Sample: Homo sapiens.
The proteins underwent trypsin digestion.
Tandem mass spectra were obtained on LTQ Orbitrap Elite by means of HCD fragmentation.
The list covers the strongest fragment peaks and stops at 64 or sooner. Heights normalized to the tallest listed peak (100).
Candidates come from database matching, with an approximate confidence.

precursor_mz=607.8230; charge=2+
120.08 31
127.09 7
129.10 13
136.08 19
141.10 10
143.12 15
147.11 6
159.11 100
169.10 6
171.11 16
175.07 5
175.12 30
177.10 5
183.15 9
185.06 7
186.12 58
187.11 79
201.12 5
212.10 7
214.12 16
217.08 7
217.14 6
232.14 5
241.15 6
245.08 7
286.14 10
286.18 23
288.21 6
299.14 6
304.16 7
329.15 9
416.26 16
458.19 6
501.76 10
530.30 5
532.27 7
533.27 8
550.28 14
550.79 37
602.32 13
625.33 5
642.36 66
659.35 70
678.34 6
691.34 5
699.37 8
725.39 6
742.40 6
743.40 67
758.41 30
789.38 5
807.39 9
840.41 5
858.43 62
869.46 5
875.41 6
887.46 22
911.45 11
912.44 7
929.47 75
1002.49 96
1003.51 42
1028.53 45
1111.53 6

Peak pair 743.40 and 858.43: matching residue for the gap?
The step is 115.03; aspartate (D) has residue mass 115.03 and matches it.

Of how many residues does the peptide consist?
Residues: 11.

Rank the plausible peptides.
SVVADTPELQR
Certainty: confident, 99%

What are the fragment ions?
143.12 [int. VA-CO] | 159.11 [a2] | 169.10 [b2-H2O] | 171.11 [int. VA] | 175.12 [y1] | 187.11 [b2] | 217.08 [int. DT] | 286.14 [int. VAD] | 286.18 [b3] | 416.26 [y3] | 625.33 [y5-NH3] | 642.36 [y5] | 725.39 [y6-H2O] | 743.40 [y6] | 858.43 [y7] | 911.45 [y8-H2O] | 912.44 [y8-NH3] | 929.47 [y8] | 1028.53 [y9]